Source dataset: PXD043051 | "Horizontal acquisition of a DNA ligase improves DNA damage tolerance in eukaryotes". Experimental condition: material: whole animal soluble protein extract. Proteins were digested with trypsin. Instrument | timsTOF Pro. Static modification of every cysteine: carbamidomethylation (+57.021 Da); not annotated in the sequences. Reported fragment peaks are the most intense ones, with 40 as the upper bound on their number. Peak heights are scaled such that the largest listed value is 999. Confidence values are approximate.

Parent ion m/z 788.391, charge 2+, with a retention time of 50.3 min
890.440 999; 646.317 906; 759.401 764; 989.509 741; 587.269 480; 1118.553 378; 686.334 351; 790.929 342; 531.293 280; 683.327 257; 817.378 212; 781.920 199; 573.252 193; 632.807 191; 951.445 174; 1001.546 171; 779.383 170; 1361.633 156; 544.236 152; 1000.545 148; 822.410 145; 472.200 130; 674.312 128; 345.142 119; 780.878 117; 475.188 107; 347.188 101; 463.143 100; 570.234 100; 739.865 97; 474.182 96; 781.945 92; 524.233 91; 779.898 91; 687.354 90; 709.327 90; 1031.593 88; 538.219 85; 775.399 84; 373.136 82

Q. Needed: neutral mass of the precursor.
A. Mass (neutral) 1574.767 Da, computed as (m/z − 1.00728) × 2.

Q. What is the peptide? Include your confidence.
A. LTDQEVMIDNEIR 99%

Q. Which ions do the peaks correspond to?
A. y7 (890.440), y5 (646.317), y6 (759.401), y8 (989.509), b5 (587.269), y9 (1118.553), b6 (686.334), y4 (531.293), b7 (817.378), precursor-H2O++ (779.383), y11 (1361.633), internal TDQ (345.142), internal TDQE (474.182), internal DQE (373.136)